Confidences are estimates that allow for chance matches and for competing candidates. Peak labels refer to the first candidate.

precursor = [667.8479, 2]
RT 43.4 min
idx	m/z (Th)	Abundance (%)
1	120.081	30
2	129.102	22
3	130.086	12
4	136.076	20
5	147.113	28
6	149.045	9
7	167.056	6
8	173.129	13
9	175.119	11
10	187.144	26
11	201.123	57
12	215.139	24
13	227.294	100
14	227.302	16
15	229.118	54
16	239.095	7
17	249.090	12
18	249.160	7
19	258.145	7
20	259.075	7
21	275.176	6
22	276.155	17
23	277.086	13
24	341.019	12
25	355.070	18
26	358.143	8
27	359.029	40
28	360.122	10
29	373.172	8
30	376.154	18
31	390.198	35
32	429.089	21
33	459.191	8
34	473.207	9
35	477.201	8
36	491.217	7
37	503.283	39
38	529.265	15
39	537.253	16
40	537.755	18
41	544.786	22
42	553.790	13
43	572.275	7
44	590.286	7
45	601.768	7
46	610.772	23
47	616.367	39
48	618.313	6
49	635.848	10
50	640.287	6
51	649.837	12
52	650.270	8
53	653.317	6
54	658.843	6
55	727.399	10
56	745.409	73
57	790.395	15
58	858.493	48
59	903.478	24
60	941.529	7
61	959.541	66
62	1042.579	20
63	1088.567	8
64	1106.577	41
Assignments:
y6 745.409
y8 959.541
a2 201.123
b2 229.118
y7 858.493
y9 1106.577
y5 616.367
y4 503.283
y3 390.198
y1 147.113
internal TL-CO 187.144
internal TL 215.139
y1-H2O 129.102
y9-H2O^2+ 544.786
y9-CH4SO 1042.579
b3 376.154
y2 276.155
y9^2+ 553.790
internal EM[Oxidation] 277.086
y1-NH3 130.086
internal M[Oxidation]T 249.090
p-CH4SO^2+ 635.848
y6-H2O 727.399
b3-H2O 358.143
b4 477.201
y9-H2O 1088.567
y3-NH3 373.172
b4-H2O 459.191
b5 590.286
b5-H2O 572.275
internal EM[Oxidation]TL 491.217
y2-H2O 258.145
y8-H2O 941.529
internal EM[Oxidation]-H2O 259.075
p-H2O^2+ 658.843
y10^2+ 618.313
What it could be: {"VEM[Oxidation]TLEILNEK": "99%"}
Molecular formula: C57H99N13O21S
Calculated mass: 1333.6799 Da
Explained intensity: 62%
Bond coverage: 10 of 10
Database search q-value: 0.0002
Protein match: Myoferlin (MYOF, Q9NZM1)
Residues: 1966-1976
Taxon: Homo sapiens
Measured neutral mass: 1333.681 Da
Order not fixed by the main ion series: none

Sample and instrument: The origin of the sample is Homo sapiens. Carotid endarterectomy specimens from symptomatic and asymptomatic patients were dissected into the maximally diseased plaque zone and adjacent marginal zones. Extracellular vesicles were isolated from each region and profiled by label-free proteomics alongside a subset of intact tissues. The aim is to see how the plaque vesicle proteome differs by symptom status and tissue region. For digestion, trypsin was used. Acquired on Orbitrap Exploris 480 with HCD.